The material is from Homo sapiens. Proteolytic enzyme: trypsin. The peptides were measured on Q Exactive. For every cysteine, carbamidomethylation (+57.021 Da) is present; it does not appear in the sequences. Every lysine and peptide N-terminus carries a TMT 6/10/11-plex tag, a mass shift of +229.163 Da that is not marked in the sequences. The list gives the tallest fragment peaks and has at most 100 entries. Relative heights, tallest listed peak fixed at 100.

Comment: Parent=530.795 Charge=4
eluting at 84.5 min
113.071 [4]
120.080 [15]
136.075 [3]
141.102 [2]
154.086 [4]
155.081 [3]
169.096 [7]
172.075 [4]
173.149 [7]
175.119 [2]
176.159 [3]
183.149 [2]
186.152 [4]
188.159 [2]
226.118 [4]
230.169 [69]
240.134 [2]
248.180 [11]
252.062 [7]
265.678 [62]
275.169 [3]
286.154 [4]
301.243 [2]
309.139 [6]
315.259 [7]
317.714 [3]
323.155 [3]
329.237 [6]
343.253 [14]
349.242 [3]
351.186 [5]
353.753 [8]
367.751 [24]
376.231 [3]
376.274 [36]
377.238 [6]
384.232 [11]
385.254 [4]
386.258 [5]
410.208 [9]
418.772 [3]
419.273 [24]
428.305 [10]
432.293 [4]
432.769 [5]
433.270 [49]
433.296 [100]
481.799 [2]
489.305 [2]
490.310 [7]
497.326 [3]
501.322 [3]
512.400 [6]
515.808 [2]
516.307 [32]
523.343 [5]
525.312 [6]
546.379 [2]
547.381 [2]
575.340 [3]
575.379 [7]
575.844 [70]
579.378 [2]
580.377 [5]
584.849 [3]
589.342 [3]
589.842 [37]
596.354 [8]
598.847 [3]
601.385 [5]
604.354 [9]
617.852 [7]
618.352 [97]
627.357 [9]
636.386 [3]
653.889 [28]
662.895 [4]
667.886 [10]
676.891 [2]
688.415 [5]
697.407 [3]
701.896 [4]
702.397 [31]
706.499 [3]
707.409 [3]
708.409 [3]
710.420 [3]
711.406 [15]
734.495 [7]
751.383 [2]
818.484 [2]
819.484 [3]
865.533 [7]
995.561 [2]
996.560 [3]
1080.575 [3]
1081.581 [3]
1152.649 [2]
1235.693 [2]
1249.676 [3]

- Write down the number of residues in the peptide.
  Number of residues: 13.

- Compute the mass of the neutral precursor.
  2119.151 Da [(m/z − 1.00728) × 4].

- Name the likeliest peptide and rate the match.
  1) FKMPS[+79.9663]FGVSAPGK	0.99

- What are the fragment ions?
  120.08 is immonium F; 141.10 is int AP-28; 155.08 is int PG; 169.10 is int AP; 226.12 is int APG; 230.17 is cleaved tag; 265.68 is y3^2+; 349.24 is a1; 367.75 is b2^2+; 376.27 is y1; 377.24 is b1; 433.27 is b3^2+; 433.30 is y2; 481.80 is b4^2+; 489.31 is int KM; 516.31 is b5-98^2+; 589.84 is b6-98^2+; 601.39 is y4; 618.35 is b7-98^2+; 667.89 is b8-98^2+; 688.42 is y5; 706.50 is a2; 711.41 is b9-98^2+; 734.50 is b2; 751.38 is b9-18^2+; 865.53 is b3; 1235.69 is b7-98